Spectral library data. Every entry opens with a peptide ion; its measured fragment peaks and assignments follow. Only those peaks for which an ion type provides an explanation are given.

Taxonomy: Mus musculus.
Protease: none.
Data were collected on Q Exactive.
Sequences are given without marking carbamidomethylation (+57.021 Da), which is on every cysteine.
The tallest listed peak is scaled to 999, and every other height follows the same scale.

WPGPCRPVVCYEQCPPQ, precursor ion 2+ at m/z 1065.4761
130.049	22	y1-NH3+
133.043	19	imm. C(cam)
136.075	32	imm. Y
147.076	54	y1+
159.090	19	imm. W
195.112	41	internal-PP
227.102	25	y2-NH3+
244.128	343	y2+
258.087	21	internal-PC
323.171	19	y3-H2O+
324.154	33	y3-NH3+
341.180	999	y3+
501.210	92	y4+
754.339	28	b6+
950.466	22	b8+
972.429	27	y16++
1049.526	46	b9+
1056.958	22	precursor-NH3++
1501.658	83	b12+
1601.733	20	a13+
1629.722	153	b13+
1761.756	84	a14+
1772.729	31	b14-NH3+
1789.752	294	b14+
Confidence: probable

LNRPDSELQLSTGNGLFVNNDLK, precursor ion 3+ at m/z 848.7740
102.055	85	imm. E
120.081	282	imm. F
129.102	366	y1-H2O+
201.122	83	internal-LS
213.086	92	internal-PD
242.149	145	internal-LQ
260.196	117	y2+
384.233	91	b3+
489.266	92	y4+
596.313	144	b5+
603.308	393	y5+
702.377	346	y6+
784.395	80	a7+
812.386	514	b7+
897.472	178	a8+
925.470	583	b8+
962.525	119	y8+
1019.542	256	y9+
1025.529	101	a9+
1036.512	103	b9-NH3+
1053.528	999	b9+
1133.587	133	y10+
1138.612	111	a10+
1166.611	448	b10+
1190.617	236	y11+
1253.632	171	b11+
1291.655	157	y12+
1378.688	88	y13+
1582.779	217	b15+
Confidence: secure

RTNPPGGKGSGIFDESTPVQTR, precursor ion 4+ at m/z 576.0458
102.055	108	imm. E
120.081	218	imm. F
175.119	49	y1+
245.076	54	internal-DE
263.102	65	internal-FD
372.198	339	b3+
404.225	110	y3+
469.251	71	b4+
503.293	90	y4+
600.346	999	y5+
623.328	49	b6+
680.346	76	b7+
701.395	122	y6+
788.424	108	y7+
808.440	49	b8+
1009.509	40	b11+
1094.606	210	a12+
1104.592	66	b12-H2O+
1122.592	161	b12+
1241.673	138	a13+
1251.654	63	b13-H2O+
1269.665	90	b13+
1384.694	467	b14+
1513.740	82	b15+
1582.755	142	b16-H2O+
Confidence: secure